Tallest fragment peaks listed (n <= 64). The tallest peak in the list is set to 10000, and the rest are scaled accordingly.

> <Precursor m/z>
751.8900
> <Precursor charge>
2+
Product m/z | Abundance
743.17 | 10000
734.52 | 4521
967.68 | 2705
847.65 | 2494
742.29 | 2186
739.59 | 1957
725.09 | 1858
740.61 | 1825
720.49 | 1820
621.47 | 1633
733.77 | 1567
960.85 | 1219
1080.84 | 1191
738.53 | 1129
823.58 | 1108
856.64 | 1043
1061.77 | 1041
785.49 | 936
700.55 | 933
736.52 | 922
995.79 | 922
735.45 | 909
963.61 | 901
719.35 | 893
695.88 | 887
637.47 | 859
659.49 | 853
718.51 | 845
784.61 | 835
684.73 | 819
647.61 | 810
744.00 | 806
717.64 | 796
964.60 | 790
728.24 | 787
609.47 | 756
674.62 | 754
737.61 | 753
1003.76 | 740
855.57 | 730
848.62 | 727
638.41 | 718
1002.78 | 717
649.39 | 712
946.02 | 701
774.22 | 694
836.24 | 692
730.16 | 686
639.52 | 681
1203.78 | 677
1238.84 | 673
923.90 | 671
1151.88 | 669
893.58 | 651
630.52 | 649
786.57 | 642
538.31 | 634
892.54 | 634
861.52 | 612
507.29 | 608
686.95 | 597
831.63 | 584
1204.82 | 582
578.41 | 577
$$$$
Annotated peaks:
647.61: y5
734.52: y6
847.65: y7
1061.77: y9
856.64: b8
630.52: y5-NH3
743.17: prec-H2O^2
735.45: y6+i
848.62: y7+i
Ranked matches:
- QAELTLLSDEVER (0.90)
Modifications: none | Chemical formula: C63H107N17O25 | Monoisotopic mass: 1501.7624 Da | Mass error: +2.0 ppm | Backbone bonds with an ion: 4 of 12 | Source protein: Protein CASP (SELMODRAFT_173154, D8RPP0) | Species: Selaginella moellendorffii | Neutral mass: 1501.765 Da | Order not shown by the fragments: Q1-L4, T5-L6, D9-R13

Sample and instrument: The sample was obtained from Selaginella moellendorffii. Sample details: run type: fraction series; material: green tissue; extract: native protein extract, size exclusion chromatography; fraction: SEC fraction 06. Cleaved with trypsin. Source instrument: Orbitrap Fusion Lumos. Fragments were measured at unit resolution, so match them within 0.5 m/z.